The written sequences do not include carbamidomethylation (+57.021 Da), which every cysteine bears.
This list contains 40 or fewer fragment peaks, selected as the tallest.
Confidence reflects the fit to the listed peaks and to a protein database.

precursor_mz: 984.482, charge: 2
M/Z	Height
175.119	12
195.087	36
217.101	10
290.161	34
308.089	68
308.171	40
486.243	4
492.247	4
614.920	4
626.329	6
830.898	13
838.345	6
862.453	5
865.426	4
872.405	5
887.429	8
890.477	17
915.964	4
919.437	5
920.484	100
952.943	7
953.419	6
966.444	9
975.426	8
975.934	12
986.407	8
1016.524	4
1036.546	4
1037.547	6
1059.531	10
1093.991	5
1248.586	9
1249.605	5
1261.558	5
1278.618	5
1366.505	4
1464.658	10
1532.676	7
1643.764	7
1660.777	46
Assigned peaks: b2 = 195.087, b3-H2O = 290.161, b3 = 308.171, y15++ = 830.898, y16++ = 887.429, y8 = 890.477, y11 = 1248.586, y13 = 1464.658, y15-NH3 = 1643.764, y15 = 1660.777
Sequence: HGIPVTDENDNRLGESSK [0.90]
Modified residues: none
Formula: C80H130N26O32
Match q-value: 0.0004
Source protein: Sidoreflexin (sfxn1, Q6DC00)
Position in protein: 203-220
Neutral mass: 1966.949 Da
Order not shown by the fragments: H1-G2, P4-V5, T6-D7, E8-D10, N11-K18

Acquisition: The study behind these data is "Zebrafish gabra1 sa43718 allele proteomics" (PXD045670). The sample was obtained from Danio rerio. Conditions of this sample: material: whole brain homogenate. The proteins had been digested by trypsin. Run on Q Exactive.